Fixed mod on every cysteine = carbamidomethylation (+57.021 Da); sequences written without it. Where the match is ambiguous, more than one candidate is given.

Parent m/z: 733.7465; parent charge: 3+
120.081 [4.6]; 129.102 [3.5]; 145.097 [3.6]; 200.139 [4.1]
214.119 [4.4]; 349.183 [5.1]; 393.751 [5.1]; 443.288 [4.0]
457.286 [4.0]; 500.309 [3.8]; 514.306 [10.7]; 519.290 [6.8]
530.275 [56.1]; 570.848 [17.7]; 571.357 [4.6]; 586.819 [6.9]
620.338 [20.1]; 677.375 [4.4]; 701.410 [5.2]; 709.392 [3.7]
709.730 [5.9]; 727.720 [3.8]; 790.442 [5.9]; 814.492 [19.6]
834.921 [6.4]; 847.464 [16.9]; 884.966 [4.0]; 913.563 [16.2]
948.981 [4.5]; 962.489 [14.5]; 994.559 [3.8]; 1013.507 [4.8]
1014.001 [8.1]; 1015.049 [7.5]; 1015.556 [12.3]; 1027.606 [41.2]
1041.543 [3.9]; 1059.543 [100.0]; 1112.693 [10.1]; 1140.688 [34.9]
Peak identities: {"349.183": "y3", "519.290": "y5", "620.338": "y6", "790.442": "y8", "847.464": "y9", "962.489": "y10", "1059.543": "y11", "530.275": "y11(2+)", "586.819": "y12(2+)", "701.410": "b7", "814.492": "b8", "913.563": "b9", "457.286": "b9(2+)", "1027.606": "b10", "514.306": "b10(2+)", "1140.688": "b11", "570.848": "b11(2+)", "1112.693": "a11", "214.119": "internal-VN", "120.081": "imm(F)"}
Proposed sequence: GFIRLGGIVNLPDGGITGISSR
Reliability: 99%
Mass error: +0.2 ppm
Explained intensity: 80%
Backbone bonds with an ion: 11 of 21
Precursor neutral mass: 2198.218 Da
Order not fixed by the main ion series: G1-G7, G15-I16, G18-I19, S20-R22

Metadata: Sample conditions: run type: standard. Fragmentation = HCD. Origin: chemical peptide synthesis.